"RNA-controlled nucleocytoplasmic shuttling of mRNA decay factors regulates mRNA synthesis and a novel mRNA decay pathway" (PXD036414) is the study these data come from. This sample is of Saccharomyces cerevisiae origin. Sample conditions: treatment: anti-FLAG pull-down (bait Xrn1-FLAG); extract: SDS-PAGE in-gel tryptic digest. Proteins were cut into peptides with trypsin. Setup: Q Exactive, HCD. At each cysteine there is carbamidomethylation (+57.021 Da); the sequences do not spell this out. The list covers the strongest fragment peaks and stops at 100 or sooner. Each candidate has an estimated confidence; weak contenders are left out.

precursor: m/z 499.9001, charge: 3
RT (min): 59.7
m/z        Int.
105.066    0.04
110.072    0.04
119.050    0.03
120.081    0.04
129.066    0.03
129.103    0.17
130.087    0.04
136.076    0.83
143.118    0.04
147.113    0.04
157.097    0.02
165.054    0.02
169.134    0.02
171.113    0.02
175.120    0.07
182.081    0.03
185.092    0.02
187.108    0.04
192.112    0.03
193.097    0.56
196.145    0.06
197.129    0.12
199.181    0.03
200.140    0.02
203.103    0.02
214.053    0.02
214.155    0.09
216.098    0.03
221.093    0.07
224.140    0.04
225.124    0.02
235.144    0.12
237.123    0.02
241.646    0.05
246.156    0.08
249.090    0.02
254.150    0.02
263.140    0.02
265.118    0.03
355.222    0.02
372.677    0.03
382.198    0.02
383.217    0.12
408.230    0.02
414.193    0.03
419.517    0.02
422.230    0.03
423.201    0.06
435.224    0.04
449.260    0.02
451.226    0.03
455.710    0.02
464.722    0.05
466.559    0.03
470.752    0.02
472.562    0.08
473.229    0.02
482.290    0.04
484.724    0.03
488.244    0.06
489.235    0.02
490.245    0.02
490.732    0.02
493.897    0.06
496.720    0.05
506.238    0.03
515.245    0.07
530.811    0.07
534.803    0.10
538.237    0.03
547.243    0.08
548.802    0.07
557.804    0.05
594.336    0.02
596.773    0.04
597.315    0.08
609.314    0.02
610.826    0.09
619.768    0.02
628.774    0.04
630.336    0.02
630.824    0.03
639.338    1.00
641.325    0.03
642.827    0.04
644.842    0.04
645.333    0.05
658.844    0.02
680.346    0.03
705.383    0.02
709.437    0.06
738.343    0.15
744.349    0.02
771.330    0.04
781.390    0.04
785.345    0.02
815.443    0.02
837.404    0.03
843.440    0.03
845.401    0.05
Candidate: QLYTM[+15.9949]TM[+15.9949]DVHAR (firm)
Modifications: oxidation on M5 and oxidation on M7
Formula: C62H100N18O21S2
Bonds covered: 10 of 11
Measured neutral mass: 1496.678 Da
Order not fixed by the main ion series: Q1-L2
Peak assignments:
175.120: y1 +R
246.156: y2 +A
383.217: y3 +H
192.112: y3++
482.290: y4 +V
241.646: y4++
597.315: y5 +D
744.349: y6 +M[+15.9949]
372.677: y6++
845.401: y7 +T
423.201: y7++
496.720: y8++ +M[+15.9949]
547.243: y9++ +T
628.774: y10++ +Y
419.517: y10+++
680.346: y6-CH4SO
414.193: y7-H2O++
464.722: y8-CH4SO++
515.245: y9-CH4SO++
538.237: y9-H2O++
596.773: y10-CH4SO++
619.768: y10-H2O++
224.140: b2-H2O
225.124: b2-NH3
489.235: b4-NH3
214.155: a2
493.897: p-H2O+++
110.072: immonium H
136.076: immonium Y